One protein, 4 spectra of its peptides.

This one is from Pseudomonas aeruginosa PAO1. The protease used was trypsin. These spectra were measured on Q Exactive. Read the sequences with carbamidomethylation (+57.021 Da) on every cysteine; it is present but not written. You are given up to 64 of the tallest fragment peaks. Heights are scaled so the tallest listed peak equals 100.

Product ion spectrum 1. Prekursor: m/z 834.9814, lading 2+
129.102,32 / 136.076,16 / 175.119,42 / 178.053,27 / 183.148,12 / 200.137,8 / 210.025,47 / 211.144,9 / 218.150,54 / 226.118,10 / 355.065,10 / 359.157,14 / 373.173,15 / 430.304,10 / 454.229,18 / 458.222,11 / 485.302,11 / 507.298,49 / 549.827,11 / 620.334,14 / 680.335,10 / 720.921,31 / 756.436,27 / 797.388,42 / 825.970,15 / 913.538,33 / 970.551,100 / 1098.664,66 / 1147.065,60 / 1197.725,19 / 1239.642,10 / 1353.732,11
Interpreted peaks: 129.102: y1-H2O+ | 218.150: y2+ | 359.157: internal DGSV | 373.173: b4+ | 430.304: y4+ | 454.229: b5-H2O+ | 549.827: y11++ | 620.334: b13++ | 720.921: y15++ | 756.436: b8+ | 825.970: precursor-H2O++ | 913.538: y9+ | 970.551: y10+ | 1098.664: y11+ | 1197.725: y12+ | 1239.642: b13+
Plausible peptides:
  IDGSVVKGPSLADLVAK | almost certain

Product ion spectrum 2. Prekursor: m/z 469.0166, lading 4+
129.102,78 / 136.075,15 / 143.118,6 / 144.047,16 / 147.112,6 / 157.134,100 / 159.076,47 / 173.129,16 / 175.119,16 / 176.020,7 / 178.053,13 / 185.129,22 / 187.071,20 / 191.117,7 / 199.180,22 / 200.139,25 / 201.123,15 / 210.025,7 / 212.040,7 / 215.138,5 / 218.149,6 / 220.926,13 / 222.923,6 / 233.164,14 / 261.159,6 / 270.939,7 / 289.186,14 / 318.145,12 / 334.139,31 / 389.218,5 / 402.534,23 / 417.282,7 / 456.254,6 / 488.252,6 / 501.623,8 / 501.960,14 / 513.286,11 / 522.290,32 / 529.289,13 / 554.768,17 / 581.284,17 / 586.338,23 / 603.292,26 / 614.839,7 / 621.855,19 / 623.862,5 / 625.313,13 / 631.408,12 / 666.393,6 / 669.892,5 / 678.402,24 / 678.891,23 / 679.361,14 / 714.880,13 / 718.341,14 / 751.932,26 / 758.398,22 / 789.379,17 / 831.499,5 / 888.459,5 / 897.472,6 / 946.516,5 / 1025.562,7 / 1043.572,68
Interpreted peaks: 129.102: y1-H2O+ | 147.112: y1+ | 157.134: a2+ | 185.129: b2+ | 200.139: y2-H2O+ | 201.123: y2-NH3+ | 218.149: y2+ | 289.186: y3+ | 334.139: internal DAF | 417.282: y4+ | 501.623: y14+++ | 501.960: y14+++ iso1 | 513.286: y10-H2O++ | 522.290: y10++ | 586.338: y11++ | 621.855: y12++ | 631.408: y6+ | 669.892: y13-NH3++ | 678.402: y13++ | 751.932: y14++ | 831.499: y8+ | 946.516: y9+ | 1025.562: y10-H2O+ | 1043.572: y10+
Plausible peptides:
  AIDAFLAKPDAETLKAAK | almost certain

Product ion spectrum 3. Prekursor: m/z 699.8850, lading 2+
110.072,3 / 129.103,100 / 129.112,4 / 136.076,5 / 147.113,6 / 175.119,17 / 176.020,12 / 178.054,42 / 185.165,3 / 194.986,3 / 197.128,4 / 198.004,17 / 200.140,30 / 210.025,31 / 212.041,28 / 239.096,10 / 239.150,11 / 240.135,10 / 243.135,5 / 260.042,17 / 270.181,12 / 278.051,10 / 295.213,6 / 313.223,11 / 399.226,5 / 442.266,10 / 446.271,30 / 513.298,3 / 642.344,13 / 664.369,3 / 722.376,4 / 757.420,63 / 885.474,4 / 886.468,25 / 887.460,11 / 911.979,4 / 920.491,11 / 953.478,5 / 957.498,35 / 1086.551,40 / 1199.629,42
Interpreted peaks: 129.112: imm(R) | 175.119: y1+ | 197.128: internal PV | 200.140: b2+ | 243.135: internal LE | 295.213: b3-H2O+ | 313.223: b3+ | 442.266: b4+ | 446.271: y4+ | 513.298: b5+ | 642.344: b6+ | 664.369: y12++ | 722.376: b7-NH3+ | 757.420: y7+ | 886.468: y8+ | 957.498: y9+ | 1086.551: y10+ | 1199.629: y11+
Plausible peptides:
  AKLEAEPVDTGLR | almost certain

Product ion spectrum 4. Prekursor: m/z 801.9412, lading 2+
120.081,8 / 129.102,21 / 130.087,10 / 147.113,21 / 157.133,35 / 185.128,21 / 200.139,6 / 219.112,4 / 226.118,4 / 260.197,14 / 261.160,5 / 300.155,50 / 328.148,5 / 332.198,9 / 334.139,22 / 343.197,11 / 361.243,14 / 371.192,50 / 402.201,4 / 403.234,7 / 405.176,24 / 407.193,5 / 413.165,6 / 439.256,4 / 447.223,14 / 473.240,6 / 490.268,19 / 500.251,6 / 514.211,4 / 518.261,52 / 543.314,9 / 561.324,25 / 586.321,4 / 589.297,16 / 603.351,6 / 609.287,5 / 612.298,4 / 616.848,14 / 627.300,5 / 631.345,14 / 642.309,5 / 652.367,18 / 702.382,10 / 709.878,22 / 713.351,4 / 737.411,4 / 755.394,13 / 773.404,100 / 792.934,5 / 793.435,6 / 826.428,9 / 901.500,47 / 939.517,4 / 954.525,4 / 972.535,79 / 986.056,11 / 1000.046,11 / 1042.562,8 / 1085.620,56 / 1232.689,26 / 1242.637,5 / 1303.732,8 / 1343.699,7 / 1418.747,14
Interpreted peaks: 120.081: imm(F) | 129.102: y1-H2O+ | 130.087: y1-NH3+ | 147.113: y1+ | 157.133: a2+ | 185.128: b2+ | 200.139: internal AK | 219.112: internal AF | 260.197: y2+ | 261.160: internal FL | 300.155: b3+ | 332.198: internal AFL | 334.139: internal DAF | 343.197: a4+ | 361.243: y3+ | 371.192: b4+ | 403.234: internal AFLA | 413.165: internal PDAE | 447.223: internal IDAF | 490.268: a5+ | 500.251: b5-H2O+ | 514.211: internal PDAET | 518.261: b5+ | 543.314: y10++ | 561.324: y5+ | 603.351: a6+ | 616.848: y11++ | 627.300: internal PDAETL | 631.345: b6+ | 652.367: y12++ | 702.382: b7+ | 709.878: y13++ | 755.394: y7-H2O+ | 773.404: y7+ | 792.934: precursor-H2O++ | 793.435: precursor-H2O++ iso1 | 901.500: y8+ | 954.525: y9-H2O+ | 972.535: y9+ | 1042.562: b10+ | 1085.620: y10+ | 1232.689: y11+ | 1242.637: b12+ | 1303.732: y12+ | 1418.747: y13+
Plausible peptides:
  AIDAFLAKPDAETLK | almost certain

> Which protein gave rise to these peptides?
Insulin-cleaving metalloproteinase outer membrane protein (icmP, Q9HW32).

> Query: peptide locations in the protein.
AIDAFLAKPDAETLK (83-97), AIDAFLAKPDAETLKAAK (83-100), AKLEAEPVDTGLR (273-285), IDGSVVKGPSLADLVAK (346-362).

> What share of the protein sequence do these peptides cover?
The peptides cover 48 of the 446 residues, i.e. 11%.